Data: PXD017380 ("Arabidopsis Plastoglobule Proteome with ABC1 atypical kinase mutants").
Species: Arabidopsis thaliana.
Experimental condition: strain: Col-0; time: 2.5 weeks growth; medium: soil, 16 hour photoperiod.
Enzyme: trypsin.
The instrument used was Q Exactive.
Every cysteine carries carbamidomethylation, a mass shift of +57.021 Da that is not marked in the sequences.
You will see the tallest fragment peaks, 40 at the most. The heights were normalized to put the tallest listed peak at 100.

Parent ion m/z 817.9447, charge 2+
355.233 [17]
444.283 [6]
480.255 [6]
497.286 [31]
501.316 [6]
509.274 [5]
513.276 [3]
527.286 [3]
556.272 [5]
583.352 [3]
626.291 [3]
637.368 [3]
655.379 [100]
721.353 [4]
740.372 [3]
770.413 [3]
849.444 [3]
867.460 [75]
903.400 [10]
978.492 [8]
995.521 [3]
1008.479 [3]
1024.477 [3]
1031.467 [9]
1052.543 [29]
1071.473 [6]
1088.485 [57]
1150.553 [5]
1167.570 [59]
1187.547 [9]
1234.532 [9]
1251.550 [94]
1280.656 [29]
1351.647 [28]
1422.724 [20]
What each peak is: 444.283 y4; 655.379 y7 +PGG; 770.413 y8 +D; 867.460 y9 +P; 995.521 y10 +Q; 1052.543 y11 +G; 1167.570 y12 +D; 1280.656 y13 +I; 1422.724 y15 +AA; 355.233 b4; 583.352 b6 +ID; 637.368 y7-H2O; 849.444 y9-H2O; 978.492 y10-NH3; 1150.553 y12-NH3; 509.274 int PGGPTV
Peptide call: LVAAIDGQPDPGGPTVK
Assignment confidence: almost certain
PTMs: none
Chemical formula: C72H119N19O24
Calculated monoisotopic mass: 1633.8675 Da
Precursor error: +4.5 ppm
Share of listed intensity explained: 56%
Cleavages seen: 9 of 16
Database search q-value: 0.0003
Taxon: Arabidopsis thaliana
Measured neutral mass: 1633.875 Da
Residues the ladder does not order: L1-V2, P11-G13, P14-K17